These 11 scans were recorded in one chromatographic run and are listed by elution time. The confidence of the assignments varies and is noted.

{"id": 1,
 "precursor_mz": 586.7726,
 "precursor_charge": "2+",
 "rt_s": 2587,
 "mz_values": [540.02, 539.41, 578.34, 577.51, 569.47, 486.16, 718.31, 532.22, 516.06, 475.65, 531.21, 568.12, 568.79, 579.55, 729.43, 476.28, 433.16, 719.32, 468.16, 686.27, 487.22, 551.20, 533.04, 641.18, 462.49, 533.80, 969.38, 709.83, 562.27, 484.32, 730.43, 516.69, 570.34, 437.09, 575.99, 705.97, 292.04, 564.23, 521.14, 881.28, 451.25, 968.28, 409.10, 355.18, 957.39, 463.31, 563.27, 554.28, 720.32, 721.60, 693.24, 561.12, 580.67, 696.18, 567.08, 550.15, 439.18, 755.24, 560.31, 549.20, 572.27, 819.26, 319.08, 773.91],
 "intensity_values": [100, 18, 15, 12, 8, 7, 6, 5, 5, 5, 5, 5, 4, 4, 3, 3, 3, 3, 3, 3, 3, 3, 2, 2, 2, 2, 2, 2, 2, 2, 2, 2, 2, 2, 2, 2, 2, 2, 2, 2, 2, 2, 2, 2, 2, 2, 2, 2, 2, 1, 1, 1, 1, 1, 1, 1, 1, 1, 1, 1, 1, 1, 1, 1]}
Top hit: FGSYWVNN[Deamidated]GK
Reliability: 95%
Fragment assignments: 433.16 [y4], 532.22 [y5], 718.31 [y6], 641.18 [b5], 969.38 [b8], 437.09 [b4-H2O], 577.51 [precursor-H2O^2], 533.04 [y5+i], 719.32 [y6+i]

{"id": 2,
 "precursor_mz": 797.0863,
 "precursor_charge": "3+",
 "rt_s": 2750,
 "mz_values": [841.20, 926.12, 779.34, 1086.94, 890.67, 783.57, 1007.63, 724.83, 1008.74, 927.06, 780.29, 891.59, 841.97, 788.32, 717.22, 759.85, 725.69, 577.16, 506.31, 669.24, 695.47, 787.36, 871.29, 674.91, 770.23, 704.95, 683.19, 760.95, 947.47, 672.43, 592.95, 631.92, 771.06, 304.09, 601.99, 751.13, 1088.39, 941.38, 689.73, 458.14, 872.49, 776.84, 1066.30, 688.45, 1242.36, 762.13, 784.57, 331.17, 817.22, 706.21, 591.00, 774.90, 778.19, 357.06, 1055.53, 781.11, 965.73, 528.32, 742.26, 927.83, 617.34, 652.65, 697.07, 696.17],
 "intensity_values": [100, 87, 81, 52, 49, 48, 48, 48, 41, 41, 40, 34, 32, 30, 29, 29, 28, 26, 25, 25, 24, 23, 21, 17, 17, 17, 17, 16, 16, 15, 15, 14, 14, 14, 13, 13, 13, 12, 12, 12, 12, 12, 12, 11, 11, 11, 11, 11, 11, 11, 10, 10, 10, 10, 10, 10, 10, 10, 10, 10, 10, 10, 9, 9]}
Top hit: SESAYAVYQQHLANRPVSVLR as its M+1 isotope
Reliability: 99%
Fragment assignments: 506.31 [y9^2], 695.47 [y12^2], 759.85 [y13^2], 841.20 [y14^2], 890.67 [y15^2], 926.12 [y16^2], 1007.63 [y17^2], 1086.94 [y19^2], 304.09 [b3], 871.29 [b8], 357.06 [b4-H2O], 724.83 [b13^2 or y19^3]

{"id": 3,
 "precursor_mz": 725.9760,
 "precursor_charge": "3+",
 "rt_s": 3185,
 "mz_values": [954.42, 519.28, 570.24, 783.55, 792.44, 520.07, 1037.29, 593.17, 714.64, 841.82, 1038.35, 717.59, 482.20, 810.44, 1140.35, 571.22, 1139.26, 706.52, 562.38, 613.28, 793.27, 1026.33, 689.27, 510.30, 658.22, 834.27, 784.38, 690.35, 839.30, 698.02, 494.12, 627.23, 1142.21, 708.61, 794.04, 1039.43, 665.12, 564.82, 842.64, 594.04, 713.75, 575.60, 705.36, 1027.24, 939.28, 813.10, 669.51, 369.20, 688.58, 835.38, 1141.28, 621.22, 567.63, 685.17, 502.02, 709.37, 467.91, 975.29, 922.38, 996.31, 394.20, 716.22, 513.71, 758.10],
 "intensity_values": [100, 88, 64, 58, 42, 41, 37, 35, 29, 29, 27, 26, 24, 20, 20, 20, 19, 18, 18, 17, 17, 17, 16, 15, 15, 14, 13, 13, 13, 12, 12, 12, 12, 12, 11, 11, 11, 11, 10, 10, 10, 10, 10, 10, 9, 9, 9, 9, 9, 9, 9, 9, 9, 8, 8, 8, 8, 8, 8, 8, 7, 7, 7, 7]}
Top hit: ADFC[Carbamidomethyl]VGDM[Oxidation]NLPTGPAGYSC[Carbamidomethyl]K
Reliability: 90%
Fragment assignments: 394.20 [y3], 685.17 [y6], 839.30 [y8], 1037.29 [y10], 519.28 [y10^2], 575.60 [y11^2], 706.52 [y13^2], 792.44 [y15^2], 841.82 [y16^2], 494.12 [b4], 593.17 [b5], 1026.33 [b9], 513.71 [b9^2], 1139.26 [b10], 570.24 [b10^2], 669.51 [b12^2], 810.44 [b16^2], 594.04 [b5+i], 1027.24 [b9+i], 1038.35 [y10+i]

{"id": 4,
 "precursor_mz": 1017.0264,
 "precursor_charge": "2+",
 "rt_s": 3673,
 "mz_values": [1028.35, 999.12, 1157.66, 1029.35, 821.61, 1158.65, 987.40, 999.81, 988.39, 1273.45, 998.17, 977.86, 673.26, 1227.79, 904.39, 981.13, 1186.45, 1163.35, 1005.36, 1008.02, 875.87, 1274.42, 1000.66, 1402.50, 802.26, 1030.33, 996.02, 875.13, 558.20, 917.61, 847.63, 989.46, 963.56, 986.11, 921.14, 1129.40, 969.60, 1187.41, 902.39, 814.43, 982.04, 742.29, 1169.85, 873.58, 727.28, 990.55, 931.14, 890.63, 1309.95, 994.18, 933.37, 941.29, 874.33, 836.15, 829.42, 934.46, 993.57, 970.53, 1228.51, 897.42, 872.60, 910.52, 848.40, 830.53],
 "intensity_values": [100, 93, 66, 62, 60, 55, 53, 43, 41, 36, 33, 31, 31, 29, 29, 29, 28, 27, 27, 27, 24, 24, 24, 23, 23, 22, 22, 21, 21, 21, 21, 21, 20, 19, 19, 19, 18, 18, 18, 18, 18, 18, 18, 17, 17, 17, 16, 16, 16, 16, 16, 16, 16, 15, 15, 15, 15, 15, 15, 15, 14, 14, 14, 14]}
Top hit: IVGTFLESGTPEEN[Deamidated]NLIAK
Reliability: 60%
Alternative assignments: IVGTFLESGTPEENN[Deamidated]LIAK - 35%
Same sequence; the site is what is uncertain.
Fragment assignments for the leading candidate: 558.20 [y5], 673.26 [y6], 802.26 [y7], 1028.35 [y9], 1129.40 [y10], 1186.45 [y11], 1273.45 [y12], 1402.50 [y13], 904.39 [b9], 1005.36 [b10], 742.29 [b7-H2O], 987.40 [b10-H2O], 1008.02 [precursor-H2O^2], 988.39 [b10-H2O+i], 1029.35 [y9+i], 1187.41 [y11+i], 1274.42 [y12+i]

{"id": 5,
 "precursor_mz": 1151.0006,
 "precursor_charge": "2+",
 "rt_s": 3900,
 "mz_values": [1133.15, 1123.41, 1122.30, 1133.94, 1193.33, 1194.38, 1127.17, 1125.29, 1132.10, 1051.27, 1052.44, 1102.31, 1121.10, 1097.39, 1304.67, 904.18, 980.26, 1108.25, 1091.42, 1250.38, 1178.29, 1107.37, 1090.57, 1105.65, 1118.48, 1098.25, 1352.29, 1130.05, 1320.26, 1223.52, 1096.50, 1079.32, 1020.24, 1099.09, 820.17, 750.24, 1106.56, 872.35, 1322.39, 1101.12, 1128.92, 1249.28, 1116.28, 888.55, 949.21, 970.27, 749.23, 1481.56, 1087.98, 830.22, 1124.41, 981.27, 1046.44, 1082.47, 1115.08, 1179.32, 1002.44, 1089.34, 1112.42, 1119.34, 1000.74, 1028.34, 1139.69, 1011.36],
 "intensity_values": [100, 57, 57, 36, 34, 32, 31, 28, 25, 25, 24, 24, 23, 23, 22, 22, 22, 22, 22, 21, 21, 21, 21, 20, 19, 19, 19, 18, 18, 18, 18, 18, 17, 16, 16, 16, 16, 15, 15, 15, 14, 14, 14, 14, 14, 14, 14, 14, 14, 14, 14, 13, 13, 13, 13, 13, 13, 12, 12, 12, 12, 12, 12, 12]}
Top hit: SEKFDELMAAASAEAADGEEQT as its M+1 isotope
Reliability: 85%
Fragment assignments: 749.23 [y7], 820.17 [y8], 949.21 [y9], 1020.24 [y10], 1178.29 [y12], 1249.28 [y13], 1320.26 [y14], 980.26 [b8], 1051.27 [b9], 1122.30 [b10], 1193.33 [b11], 1107.37 [y11 or y21^2], 981.27 [b8+i], 1179.32 [y12+i], 1194.38 [b11+i]

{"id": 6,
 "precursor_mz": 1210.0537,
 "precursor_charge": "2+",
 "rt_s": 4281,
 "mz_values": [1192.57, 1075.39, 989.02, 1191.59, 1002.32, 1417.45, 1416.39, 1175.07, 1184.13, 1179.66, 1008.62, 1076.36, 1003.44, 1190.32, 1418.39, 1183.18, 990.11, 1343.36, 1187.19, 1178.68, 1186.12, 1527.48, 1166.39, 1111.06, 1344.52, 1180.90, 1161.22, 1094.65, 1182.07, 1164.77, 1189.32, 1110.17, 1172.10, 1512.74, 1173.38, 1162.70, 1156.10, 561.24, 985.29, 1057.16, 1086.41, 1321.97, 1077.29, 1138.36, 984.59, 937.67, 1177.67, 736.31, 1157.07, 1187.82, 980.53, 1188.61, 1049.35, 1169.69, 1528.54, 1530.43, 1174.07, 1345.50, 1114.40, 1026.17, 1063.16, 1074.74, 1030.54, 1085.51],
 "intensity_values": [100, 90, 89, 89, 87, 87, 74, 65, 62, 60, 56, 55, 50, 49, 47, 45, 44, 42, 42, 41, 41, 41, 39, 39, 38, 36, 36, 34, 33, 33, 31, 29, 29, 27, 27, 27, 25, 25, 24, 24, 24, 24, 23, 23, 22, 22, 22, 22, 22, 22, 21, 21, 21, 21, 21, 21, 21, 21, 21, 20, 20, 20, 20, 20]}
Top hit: VVAGDPFNSDPEDPELMAMEVR as its M+1 isotope
Reliability: 90%
Fragment assignments: 736.31 [y6], 1075.39 [y9], 1190.32 [y10], 1416.39 [y12], 989.02 [y17^2], 1074.74 [y19^2], 1002.32 [b10], 1343.36 [b13], 1173.38 [y10-NH3], 985.29 [b10-NH3], 1003.44 [b10+i], 1076.36 [y9+i], 1344.52 [b13+i]

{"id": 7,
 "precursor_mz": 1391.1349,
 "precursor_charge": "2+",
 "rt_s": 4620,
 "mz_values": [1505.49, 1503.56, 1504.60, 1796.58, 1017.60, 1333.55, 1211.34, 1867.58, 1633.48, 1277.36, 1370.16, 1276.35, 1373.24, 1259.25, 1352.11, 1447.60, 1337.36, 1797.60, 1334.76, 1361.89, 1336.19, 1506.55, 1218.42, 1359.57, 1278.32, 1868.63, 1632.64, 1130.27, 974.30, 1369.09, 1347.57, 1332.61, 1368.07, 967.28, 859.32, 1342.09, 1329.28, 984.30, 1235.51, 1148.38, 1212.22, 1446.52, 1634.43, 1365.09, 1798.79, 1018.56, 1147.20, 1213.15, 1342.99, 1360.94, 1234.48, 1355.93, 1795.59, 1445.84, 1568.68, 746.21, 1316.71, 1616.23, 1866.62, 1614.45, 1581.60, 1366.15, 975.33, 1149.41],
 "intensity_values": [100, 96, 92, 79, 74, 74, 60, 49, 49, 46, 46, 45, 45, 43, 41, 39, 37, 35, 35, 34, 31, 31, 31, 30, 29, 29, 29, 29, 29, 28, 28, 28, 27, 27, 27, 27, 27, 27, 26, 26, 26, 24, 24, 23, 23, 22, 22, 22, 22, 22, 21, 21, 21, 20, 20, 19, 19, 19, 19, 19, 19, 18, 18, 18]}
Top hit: NPETDDQLAYEGPDFLDLDENLQK as its M+2 isotope
Reliability: 80%
Alternative assignments: NPETDDQLAYEGPDFLDLDEN[Deamidated]LQK as its M+1 isotope - 5%
The extra dalton could be deamidation or an isotope peak.
Fragment assignments for the leading candidate: 746.21 [y6], 859.32 [y7], 974.30 [y8], 1234.48 [y10], 1446.52 [y12], 1503.56 [y13], 1632.64 [y14], 1795.59 [y15], 1866.62 [y16], 984.30 [b9], 1147.20 [b10], 1276.35 [b11], 1333.55 [b12], 967.28 [b9-NH3], 1130.27 [b10-NH3], 975.33 [y8+i], 1504.60 [y13+i]

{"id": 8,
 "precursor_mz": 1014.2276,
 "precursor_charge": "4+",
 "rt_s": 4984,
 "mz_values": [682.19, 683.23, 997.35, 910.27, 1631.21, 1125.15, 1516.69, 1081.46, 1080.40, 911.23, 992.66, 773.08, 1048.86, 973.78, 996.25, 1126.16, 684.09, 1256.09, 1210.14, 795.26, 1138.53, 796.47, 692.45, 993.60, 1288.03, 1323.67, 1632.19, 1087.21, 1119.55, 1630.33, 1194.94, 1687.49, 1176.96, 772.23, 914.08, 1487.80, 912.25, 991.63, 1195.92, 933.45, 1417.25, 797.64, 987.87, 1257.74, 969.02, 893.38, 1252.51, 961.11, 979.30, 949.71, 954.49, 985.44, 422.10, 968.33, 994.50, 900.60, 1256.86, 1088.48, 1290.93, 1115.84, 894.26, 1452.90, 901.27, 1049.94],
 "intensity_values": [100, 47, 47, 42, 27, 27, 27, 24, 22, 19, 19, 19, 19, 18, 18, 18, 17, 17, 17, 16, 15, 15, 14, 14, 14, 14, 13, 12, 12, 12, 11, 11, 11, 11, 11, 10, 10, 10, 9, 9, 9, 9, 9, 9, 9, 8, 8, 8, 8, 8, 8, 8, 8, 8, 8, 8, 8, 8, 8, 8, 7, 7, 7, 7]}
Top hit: VTLITPSGKQ[Deamidated]EVEC[Carbamidomethyl]PDDQYILDAAEEAGIDLPYSC[Carbamidomethyl]R
Reliability: 70%
Fragment assignments: 422.10 [y3], 682.19 [y5], 795.26 [y6], 910.27 [y7], 1080.40 [y9], 1256.09 [y22^2], 1210.14 [y32^3], 692.45 [b13^2], 772.23 [b14^2], 1081.46 [b19^2], 1194.94 [b21^2], 1252.51 [b22^2], 1288.03 [b23^2], 1487.80 [b27^2], 1516.69 [b28^2], 1630.33 [b30^2], 893.38 [y7-NH3], 1138.53 [b11-NH3 or b20^2], 683.23 [y5+i], 911.23 [y7+i]

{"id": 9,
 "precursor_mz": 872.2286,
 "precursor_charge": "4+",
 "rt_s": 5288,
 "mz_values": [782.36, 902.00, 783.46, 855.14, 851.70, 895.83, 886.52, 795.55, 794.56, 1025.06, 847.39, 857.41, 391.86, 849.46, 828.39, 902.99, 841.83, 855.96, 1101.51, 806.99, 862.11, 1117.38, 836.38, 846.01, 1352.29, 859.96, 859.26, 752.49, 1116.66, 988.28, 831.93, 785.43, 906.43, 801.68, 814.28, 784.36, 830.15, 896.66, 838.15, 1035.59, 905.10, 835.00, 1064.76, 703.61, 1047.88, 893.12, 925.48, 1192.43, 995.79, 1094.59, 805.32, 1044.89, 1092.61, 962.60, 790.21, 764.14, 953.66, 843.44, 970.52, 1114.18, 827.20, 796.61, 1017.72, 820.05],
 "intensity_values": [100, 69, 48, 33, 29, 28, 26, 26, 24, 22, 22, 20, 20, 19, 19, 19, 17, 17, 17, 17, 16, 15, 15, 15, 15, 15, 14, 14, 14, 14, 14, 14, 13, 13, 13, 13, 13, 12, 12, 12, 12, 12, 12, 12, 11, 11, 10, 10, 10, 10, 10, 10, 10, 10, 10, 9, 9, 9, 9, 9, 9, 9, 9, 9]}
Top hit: ALAFVTLNSAKPGLQFIDNSLFAGNLPPELAQK as its M+1 isotope
Reliability: 90%
Fragment assignments: 782.36 [y7], 391.86 [y7^2], 857.41 [y16^2], 1116.66 [b11], 830.15 [b16^2], 886.52 [b17^2], 1044.89 [b20^2], 1352.29 [b26^2], 970.52 [b10-H2O], 783.46 [y7+i]

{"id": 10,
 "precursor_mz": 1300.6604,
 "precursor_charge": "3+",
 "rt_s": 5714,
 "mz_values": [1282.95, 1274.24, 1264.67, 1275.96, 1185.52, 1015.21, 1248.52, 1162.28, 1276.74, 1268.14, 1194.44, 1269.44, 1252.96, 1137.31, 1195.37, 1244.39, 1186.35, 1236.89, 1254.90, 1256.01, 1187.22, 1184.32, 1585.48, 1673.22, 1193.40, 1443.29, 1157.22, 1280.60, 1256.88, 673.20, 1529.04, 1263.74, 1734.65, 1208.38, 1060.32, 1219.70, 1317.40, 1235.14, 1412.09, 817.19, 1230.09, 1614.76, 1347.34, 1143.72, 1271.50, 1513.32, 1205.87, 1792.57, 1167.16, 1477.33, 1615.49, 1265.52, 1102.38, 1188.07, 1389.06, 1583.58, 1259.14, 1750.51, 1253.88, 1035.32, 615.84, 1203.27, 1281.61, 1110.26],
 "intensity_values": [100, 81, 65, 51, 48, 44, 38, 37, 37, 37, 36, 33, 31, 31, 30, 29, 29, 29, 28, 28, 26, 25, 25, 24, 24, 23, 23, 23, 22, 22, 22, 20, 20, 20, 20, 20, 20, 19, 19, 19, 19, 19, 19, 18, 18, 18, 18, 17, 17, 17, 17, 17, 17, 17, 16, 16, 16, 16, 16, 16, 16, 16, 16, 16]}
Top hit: LGLSSVDLYQLHWPGIWGNEGYIDGLGDAVEQGLVK as its M+1 isotope
Reliability: 40%
Alternative assignments: LGLSSVDLYQLHWPGIWGN[Deamidated]EGYIDGLGDAVEQGLVK - 5%; LGLSSVDLYQ[Deamidated]LHWPGIWGNEGYIDGLGDAVEQGLVK - 5%
The extra dalton could be deamidation or an isotope peak.
Fragment assignments for the leading candidate: 673.20 [y6], 1015.21 [y10], 1185.52 [y12], 1194.44 [y23^2], 1412.09 [y26^2], 1614.76 [y29^2], 1162.28 [b21^2], 1529.04 [b28^2], 1060.32 [b19-H2O^2 or y20^2], 1186.35 [y12+i]

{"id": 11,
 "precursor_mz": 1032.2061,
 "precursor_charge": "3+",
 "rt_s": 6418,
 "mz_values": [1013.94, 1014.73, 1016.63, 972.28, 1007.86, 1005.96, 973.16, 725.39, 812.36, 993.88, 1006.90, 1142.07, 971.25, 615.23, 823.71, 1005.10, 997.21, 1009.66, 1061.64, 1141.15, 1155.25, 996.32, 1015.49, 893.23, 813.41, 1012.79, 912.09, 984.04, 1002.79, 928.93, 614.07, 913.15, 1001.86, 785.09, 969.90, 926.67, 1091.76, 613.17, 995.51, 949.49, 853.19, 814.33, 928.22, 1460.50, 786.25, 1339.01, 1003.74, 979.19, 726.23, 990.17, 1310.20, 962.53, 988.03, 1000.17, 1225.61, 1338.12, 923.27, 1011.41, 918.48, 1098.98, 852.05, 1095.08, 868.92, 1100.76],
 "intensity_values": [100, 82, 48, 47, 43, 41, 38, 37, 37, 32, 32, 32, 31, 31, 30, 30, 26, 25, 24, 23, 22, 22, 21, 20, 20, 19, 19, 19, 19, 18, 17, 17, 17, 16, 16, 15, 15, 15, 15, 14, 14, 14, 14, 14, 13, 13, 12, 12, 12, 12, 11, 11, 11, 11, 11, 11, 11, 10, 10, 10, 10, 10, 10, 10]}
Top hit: DLAAVTDVWPSTSAFDGYLSALSPLQLVR as its M+2 isotope
Reliability: 75%
Fragment assignments: 725.39 [y6], 812.36 [y7], 1012.79 [y19^2], 1061.64 [y20^2], 785.09 [b8], 971.25 [b9], 1155.25 [b11], 1005.96 [b19^2], 1141.15 [b22^2], 996.32 [y9 or b19-H2O^2], 726.23 [y6+i], 813.41 [y7+i]

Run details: The peptides come from proteins digested with trypsin. Frag. method: CID. Low-resolution MS/MS; allow 0.5 m/z on fragment masses.